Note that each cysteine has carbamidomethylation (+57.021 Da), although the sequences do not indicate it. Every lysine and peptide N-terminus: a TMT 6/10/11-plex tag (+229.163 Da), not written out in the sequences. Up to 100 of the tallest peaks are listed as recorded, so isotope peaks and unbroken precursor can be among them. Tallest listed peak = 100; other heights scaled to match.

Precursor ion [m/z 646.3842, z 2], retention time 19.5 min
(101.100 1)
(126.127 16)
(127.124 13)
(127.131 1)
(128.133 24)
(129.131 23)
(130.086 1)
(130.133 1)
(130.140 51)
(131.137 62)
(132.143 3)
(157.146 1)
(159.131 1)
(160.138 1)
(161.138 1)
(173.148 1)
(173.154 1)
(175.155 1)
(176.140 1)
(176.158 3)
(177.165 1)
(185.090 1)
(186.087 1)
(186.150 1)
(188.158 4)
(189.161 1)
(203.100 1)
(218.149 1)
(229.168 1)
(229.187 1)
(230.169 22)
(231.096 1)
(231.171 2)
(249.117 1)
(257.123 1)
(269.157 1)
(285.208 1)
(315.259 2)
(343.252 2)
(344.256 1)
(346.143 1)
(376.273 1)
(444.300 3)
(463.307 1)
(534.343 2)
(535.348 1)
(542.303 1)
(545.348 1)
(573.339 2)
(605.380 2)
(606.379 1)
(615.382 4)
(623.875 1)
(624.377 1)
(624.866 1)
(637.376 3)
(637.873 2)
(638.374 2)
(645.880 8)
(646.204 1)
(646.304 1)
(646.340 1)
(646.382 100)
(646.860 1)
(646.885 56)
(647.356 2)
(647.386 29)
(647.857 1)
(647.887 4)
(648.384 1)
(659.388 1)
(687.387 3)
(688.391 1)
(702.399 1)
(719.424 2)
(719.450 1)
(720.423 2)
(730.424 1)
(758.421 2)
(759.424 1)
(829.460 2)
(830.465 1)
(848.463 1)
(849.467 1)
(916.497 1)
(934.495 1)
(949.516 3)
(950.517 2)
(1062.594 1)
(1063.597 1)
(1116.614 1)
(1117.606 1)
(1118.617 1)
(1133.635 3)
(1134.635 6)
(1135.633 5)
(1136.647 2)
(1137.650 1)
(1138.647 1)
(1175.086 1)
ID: LTENAASK
P(correct): 99%
Mods: only the fixed ones; Explained intensity: 86%; Bonds covered: 7 of 7; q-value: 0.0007; From protein: Uncharacterized protein (HaLaN_00029, A0A699YHY1); Residues: 166-173; Order not fixed by the main ion series: none
Peak annotations:
m/z 126.127: reporter ion
m/z 127.124: reporter ion
m/z 127.131: reporter ion
m/z 128.133: reporter ion
m/z 129.131: reporter ion
m/z 130.133: reporter ion
m/z 130.140: reporter ion
m/z 131.137: reporter ion
m/z 230.169: whole tag
m/z 231.171: whole tag M+1
m/z 257.123: NAA internal
m/z 315.259: a1
m/z 343.252: b1
m/z 344.256: b1 M+1
m/z 376.273: y1
m/z 444.300: b2
m/z 463.307: y2
m/z 534.343: y3
m/z 535.348: y3 M+1
m/z 545.348: a3
m/z 573.339: b3
m/z 605.380: y4
m/z 606.379: y4 M+1
m/z 637.376: prec-H2O++
m/z 637.873: prec-H2O++ M+1
m/z 638.374: prec-H2O++ M+2
m/z 646.382: prec++
m/z 646.885: prec++ M+1
m/z 647.386: prec++ M+2
m/z 647.887: prec++ M+3
m/z 659.388: a4
m/z 687.387: b4
m/z 688.391: b4 M+1
m/z 702.399: y5-NH3
m/z 719.424: y5
m/z 730.424: a5
m/z 758.421: b5
m/z 759.424: b5 M+1
m/z 829.460: b6
m/z 830.465: b6 M+1
m/z 848.463: y6
m/z 849.467: y6 M+1
m/z 916.497: b7
m/z 949.516: y7
m/z 950.517: y7 M+1

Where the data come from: The sample: organism: Haematococcus pluvialis; material: extracellular vesicles from culture medium; treatment: high light (350 µmol/m2/s) and sodium acetate (45 mM) stress; extract: exosome protein extraction kit, tryptic peptides; method: TMT labelling, HPLC fractionation, LC-MS/MS. The sample was digested using trypsin.